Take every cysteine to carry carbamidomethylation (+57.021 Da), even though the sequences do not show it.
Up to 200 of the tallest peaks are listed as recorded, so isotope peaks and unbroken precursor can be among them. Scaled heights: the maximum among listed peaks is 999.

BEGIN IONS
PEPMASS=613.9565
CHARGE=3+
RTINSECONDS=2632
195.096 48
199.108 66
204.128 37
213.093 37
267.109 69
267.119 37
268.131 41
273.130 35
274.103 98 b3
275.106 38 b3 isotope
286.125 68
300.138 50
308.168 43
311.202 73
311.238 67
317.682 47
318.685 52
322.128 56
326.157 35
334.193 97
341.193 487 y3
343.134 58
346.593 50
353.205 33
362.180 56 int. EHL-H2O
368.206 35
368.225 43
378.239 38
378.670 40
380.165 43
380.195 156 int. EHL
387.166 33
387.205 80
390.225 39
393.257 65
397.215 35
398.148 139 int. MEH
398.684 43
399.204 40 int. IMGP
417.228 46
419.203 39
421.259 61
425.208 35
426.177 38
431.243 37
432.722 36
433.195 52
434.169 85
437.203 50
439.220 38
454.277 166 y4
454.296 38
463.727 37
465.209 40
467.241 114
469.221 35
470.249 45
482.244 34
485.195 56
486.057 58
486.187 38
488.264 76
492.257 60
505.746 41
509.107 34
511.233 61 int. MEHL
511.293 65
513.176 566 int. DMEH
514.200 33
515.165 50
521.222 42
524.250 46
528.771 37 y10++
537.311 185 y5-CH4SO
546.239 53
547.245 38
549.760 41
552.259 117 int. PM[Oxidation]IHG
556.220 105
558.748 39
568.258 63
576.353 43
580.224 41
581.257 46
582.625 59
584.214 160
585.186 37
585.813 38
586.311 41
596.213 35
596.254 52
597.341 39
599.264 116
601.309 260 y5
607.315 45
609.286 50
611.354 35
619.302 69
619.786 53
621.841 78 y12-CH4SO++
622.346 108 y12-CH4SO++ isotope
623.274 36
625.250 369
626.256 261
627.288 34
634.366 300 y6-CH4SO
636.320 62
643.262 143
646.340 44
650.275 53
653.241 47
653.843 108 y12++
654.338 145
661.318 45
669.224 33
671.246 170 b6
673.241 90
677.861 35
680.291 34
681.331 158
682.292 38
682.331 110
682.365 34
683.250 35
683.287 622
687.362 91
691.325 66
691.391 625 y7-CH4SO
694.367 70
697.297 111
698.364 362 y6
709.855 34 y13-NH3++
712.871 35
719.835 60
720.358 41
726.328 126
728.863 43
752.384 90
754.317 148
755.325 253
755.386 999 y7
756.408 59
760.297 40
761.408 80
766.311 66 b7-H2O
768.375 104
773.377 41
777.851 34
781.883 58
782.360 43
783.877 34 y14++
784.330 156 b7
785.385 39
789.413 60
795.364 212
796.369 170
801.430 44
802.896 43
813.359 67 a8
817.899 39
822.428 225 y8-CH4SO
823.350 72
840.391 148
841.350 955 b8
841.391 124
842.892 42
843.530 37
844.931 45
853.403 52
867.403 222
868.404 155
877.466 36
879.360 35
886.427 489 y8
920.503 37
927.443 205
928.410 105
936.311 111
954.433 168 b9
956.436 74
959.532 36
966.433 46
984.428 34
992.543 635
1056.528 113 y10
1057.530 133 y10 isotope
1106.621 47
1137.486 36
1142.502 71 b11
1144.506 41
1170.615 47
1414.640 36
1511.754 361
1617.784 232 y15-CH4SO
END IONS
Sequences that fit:
#1 SADMEHLGIMGPM[Oxidation]IHGK, 99%
Modifications: oxidation on M13
Elemental formula: C77H126N22O24S3
Theoretical neutral mass: 1838.8477 Da
Precursor mass error: -0.0 ppm
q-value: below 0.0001
Neutral mass: 1838.848 Da

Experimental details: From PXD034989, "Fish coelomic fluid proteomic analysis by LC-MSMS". Digestion: trypsin. Tandem mass spectra were obtained on timsTOF Pro.